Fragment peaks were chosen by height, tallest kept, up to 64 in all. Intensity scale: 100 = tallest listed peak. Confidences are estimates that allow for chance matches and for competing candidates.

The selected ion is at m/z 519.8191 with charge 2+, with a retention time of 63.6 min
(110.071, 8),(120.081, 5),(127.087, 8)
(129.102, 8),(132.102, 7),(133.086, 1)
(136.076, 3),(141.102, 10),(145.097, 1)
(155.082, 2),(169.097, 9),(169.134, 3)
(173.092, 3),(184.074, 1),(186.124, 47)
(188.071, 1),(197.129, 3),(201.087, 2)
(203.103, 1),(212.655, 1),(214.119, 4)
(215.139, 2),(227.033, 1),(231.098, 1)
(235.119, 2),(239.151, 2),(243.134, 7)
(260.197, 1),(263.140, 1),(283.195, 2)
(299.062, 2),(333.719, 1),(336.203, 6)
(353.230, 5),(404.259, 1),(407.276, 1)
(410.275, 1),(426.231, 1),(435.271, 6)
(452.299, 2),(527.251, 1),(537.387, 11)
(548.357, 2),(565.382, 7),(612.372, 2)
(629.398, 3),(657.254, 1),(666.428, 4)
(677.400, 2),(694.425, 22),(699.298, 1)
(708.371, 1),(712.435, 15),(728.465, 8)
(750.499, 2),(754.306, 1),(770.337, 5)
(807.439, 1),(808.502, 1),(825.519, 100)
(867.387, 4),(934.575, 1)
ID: NVPVRVLEL
Match confidence: confident
Modified residues: none | Formula: C47H83N13O13 | Calculated mass: 1037.6233 Da | Intensity explained: 60% | Cleavages seen: 4 of 8 | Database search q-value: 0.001 | Protein: Platelet-derived growth factor receptor beta (PDGFRB, P09619) | Protein positions: 414-422 | Protein's organism: Homo sapiens | Measured neutral mass: 1037.624 Da | Order not fixed by the main ion series: N1-V2, R5-E8
What each peak is: y1 (132.102); y5 (629.398); y6 (728.465); y7 (825.519); b2 (214.119); y2-H2O (243.134); y5-NH3 (612.372); y7-H2O²⁺ (404.259); a2 (186.124); internal VP-CO (169.134); internal VP (197.129); internal PVR (353.230); internal VPVR (452.299); internal PVRVL (565.382); internal PVRVLE (694.425)

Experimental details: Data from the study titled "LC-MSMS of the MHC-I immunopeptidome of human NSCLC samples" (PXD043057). Organism(s): Homo sapiens. Sample details: material: lung tumor tissue; clinical group: non-small cell lung carcinoma; extract: MHC class I immunoprecipitation (W6/32), eluted peptides. The peptides were measured without protease digestion. The experiment used orbitrap as its mass spectrometer.